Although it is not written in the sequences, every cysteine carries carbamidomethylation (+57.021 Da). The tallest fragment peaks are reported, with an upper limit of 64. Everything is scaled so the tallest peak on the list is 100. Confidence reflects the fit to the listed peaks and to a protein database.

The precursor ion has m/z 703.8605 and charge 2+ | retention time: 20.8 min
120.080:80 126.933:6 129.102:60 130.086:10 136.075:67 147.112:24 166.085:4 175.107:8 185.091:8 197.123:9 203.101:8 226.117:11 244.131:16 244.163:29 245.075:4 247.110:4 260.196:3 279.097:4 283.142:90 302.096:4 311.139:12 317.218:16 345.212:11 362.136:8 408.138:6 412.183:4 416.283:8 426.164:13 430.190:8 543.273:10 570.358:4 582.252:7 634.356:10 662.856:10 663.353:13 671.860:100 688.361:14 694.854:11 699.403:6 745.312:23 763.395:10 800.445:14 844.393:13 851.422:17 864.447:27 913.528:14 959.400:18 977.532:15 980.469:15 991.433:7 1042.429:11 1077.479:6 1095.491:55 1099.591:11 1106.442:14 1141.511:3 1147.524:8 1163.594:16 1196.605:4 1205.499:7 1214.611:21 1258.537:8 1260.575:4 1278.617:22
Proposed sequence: KDGELTEAM(+15.99)VGLK (prob. 0.99)
Mods: oxidation on M9
Monoisotopic mass: 1405.7123 Da
Explained intensity: 51%
Neutral mass: 1405.706 Da
Residues the ladder does not order: G3-E4
Fragment assignments: 147.11 y1, 260.20 y2, 317.22 y3, 416.28 y4, 634.36 y6, 763.40 y7, 864.45 y8, 977.53 y9, 1163.59 y11, 1278.62 y12, 244.13 b2, 430.19 b4, 543.27 b5, 844.39 b8, 991.43 b9, 1147.52 b11, 129.10 y1-H2O, 130.09 y1-NH3, 570.36 y6-CH4SO, 699.40 y7-CH4SO, 800.45 y8-CH4SO, 913.53 y9-CH4SO, 1099.59 y11-CH4SO, 226.12 b2-H2O, 283.14 b3-H2O, 412.18 b4-H2O, 1196.61 b12-CH4SO, 671.86 parent-CH4SO²⁺, 694.85 parent-H2O²⁺, 302.10 internal DGE

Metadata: Proteolysis: trypsin. Fragmented using HCD.